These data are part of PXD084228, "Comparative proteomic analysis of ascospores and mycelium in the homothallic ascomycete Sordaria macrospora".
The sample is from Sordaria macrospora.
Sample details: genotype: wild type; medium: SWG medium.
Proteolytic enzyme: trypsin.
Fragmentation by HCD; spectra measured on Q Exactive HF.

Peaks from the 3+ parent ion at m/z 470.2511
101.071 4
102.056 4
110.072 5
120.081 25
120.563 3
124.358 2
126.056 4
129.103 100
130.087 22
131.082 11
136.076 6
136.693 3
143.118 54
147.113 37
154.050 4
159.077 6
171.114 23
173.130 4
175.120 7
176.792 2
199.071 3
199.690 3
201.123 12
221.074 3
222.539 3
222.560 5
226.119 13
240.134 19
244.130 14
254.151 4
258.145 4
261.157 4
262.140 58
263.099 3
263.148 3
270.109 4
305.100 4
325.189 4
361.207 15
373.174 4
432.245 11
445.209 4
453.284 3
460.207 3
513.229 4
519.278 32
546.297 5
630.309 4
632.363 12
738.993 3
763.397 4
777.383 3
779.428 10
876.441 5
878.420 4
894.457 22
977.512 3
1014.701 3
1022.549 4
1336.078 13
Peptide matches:
  VASEKDFLSAVDK | secure
Share of listed intensity explained: 79%
Bonds covered: 11 of 12
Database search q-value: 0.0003
From protein: 26S proteasome regulatory subunit 7 homolog (SMACR_00604, A0A8S8ZNW1)
Residues: 409-421
Protein's organism: Sordaria macrospora
Precursor neutral mass: 1407.731 Da
Stretches of unproven order: V1-A2
Assigned peaks:
129.103 → y_1-H2O
262.140 → y_2
143.118 → a_2
147.113 → y_1
519.278 → y_5
120.081 → F immonium
171.114 → b_2
130.087 → y_1-NH3
894.457 → y_8
240.134 → b_3-H2O
361.207 → y_3
244.130 → y_2-H2O
632.363 → y_6
201.123 → internal-LS
432.245 → y_4
131.082 → internal-AS-CO
779.428 → y_7
159.077 → internal-AS
876.441 → y_8-H2O
630.309 → b_6
1022.549 → y_9
102.056 → E immonium
173.130 → internal-LS-CO
373.174 → internal-EKD
258.145 → b_3
777.383 → b_7
460.207 → internal-SEKD